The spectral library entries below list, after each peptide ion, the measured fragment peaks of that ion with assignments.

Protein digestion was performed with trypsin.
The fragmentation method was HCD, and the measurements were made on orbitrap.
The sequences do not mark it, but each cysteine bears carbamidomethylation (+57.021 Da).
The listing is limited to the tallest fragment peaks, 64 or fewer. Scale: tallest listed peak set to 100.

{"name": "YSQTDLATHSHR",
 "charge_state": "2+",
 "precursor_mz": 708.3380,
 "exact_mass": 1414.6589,
 "mz_array": [101.071, 101.077, 136.075, 147.112, 175.118, 216.098, 223.107, 251.102, 282.107, 312.179, 361.152, 399.208, 519.257, 536.267, 565.771, 574.775, 626.798, 637.316, 699.336, 821.432, 936.469, 1037.515, 1038.490],
 "intensity_array": [93.6, 10.7, 100.0, 9.8, 61.9, 29.2, 16.6, 9.7, 9.5, 11.5, 10.0, 38.0, 15.2, 40.8, 11.3, 33.3, 30.4, 74.1, 9.5, 46.6, 61.1, 80.5, 12.8],
 "assignment": ["imm(Q)", "", "imm(Y)", "", "y1", "int. SQ", "a2", "b2", "", "y2", "b3-18", "y3", "y9^2+", "y4", "", "y10-17^2+", "y11^2+", "y5", "parent-18^2+", "y7", "y8", "y9", ""]}
Confidence: 0.99